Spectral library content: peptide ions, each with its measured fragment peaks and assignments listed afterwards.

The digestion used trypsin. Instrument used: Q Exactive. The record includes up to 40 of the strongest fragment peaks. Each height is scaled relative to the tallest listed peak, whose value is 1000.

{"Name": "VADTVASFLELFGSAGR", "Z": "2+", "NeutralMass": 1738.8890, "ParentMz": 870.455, "peak_mz": [136.08, 143.12, 171.11, 175.12, 197.13, 201.12, 217.08, 270.11, 286.14, 369.18, 387.19, 447.23, 594.30, 707.38, 836.42, 949.51, 1096.58, 1183.61, 1254.65, 1353.72], "rel": [31, 63, 158, 100, 151, 106, 113, 160, 175, 345, 232, 189, 193, 257, 273, 436, 254, 593, 1000, 94], "ion": ["", "a2", "b2", "y1", "", "internal TV", "internal DT", "", "b3", "b4-H2O", "b4", "y5", "y6", "y7", "y8", "y9", "y10", "y11", "y12", "y13"]}
Probability: 99%

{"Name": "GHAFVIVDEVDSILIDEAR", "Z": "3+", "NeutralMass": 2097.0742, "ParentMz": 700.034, "peak_mz": [133.09, 136.08, 171.11, 175.12, 185.16, 199.18, 201.12, 245.08, 246.16, 375.20, 490.22, 512.26, 603.31, 625.34, 716.39, 724.41, 823.43, 829.47, 839.44, 916.51, 968.48, 1031.53, 1251.59], "rel": [196, 241, 66, 409, 88, 67, 123, 131, 200, 259, 301, 199, 518, 419, 1000, 113, 196, 120, 168, 279, 378, 297, 38], "ion": ["", "", "", "y1", "", "", "internal SI", "internal DE", "y2", "y3", "y4", "b5", "y5", "b6", "y6", "b7", "", "y7", "b8", "y8", "b9", "y9", "b12-H2O"]}
Probability: 99%